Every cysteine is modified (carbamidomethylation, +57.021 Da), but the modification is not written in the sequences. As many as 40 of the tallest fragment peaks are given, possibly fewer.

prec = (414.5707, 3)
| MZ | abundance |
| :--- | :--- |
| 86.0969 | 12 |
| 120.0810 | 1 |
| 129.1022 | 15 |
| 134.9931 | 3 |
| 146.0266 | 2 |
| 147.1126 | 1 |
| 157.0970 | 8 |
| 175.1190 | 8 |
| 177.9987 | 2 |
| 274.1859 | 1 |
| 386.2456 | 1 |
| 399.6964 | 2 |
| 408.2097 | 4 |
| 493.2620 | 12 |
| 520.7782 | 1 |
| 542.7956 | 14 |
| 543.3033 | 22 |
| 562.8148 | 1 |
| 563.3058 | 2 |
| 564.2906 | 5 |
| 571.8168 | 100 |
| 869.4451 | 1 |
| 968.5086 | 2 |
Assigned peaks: 175.1190 = y1 +R; 274.1859 = y2 +V; 386.2456 = y6^2; 543.3033 = y9^2 +GQE; 571.8168 = y10^2 +G; 157.0970 = b2 +VG; 968.5086 = b9; 562.8148 = y10-18^2; 563.3058 = y10-17^2; 129.1022 = a2; 86.0969 = Imm-L/I
Best hit: VGGQEREVIVR
Assignment confidence: 0.99
Mods: none
Formula: C52H92N18O17
Mass error: +1.2 ppm
Cleavages seen: 5 of 10
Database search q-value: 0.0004
Neutral mass: 1240.690 Da
Residues the ladder does not order: G3-E5, R6-I9

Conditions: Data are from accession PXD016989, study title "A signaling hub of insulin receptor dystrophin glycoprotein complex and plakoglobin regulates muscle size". The sample is from Mus musculus. The study asks how plakoglobin, the dystrophin glycoprotein complex and the insulin receptor form a signaling assembly that controls mouse skeletal muscle size. Plakoglobin-containing protein complexes from mouse muscle were purified by chromatography (gel filtration, anion exchange or 6His-plakoglobin pull-down), separated by SDS-PAGE and identified by mass spectrometry. Experimental condition: extract: anion exchange (Resource Q) protein complex fraction, SDS-PAGE lane in-gel digest. The digest was prepared with trypsin. The instrument in this experiment was Q Exactive; ions were fragmented by HCD.